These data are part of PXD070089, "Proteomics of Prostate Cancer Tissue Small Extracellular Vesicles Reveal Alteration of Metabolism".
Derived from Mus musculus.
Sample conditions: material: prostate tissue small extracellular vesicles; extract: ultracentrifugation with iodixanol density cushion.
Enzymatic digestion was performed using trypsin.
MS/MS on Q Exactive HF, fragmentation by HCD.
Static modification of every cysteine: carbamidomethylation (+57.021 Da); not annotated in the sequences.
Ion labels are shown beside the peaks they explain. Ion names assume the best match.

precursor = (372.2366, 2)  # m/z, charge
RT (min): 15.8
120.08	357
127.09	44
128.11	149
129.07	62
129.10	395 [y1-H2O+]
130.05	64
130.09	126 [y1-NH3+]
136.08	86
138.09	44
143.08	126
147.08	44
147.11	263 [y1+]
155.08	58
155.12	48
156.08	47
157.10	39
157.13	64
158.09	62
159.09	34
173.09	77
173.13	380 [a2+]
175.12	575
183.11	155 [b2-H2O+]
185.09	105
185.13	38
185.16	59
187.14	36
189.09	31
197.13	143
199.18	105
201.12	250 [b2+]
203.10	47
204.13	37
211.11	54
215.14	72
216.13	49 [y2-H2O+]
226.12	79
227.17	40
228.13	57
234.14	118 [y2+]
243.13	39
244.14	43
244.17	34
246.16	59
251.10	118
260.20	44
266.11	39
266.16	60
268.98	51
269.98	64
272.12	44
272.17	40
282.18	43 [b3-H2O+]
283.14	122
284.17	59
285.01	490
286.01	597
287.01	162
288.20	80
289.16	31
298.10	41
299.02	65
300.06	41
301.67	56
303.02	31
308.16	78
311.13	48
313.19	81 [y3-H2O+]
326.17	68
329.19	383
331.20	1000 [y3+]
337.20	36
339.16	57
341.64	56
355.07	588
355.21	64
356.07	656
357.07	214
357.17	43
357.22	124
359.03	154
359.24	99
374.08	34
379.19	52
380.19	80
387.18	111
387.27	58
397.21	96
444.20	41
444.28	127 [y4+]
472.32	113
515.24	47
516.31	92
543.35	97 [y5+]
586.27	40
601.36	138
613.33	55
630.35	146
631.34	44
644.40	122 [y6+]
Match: VTVIPSK
Match probability: 99%
Other candidates: -
Modifications: none
Molecular formula: C34H62N8O10
Precursor mass error: -0.3 ppm
Explained intensity: 26%
Bonds covered: 6 of 6
Precursor neutral mass: 742.459 Da
Cleavage: one end was not made by the enzyme
Residues the ladder does not order: none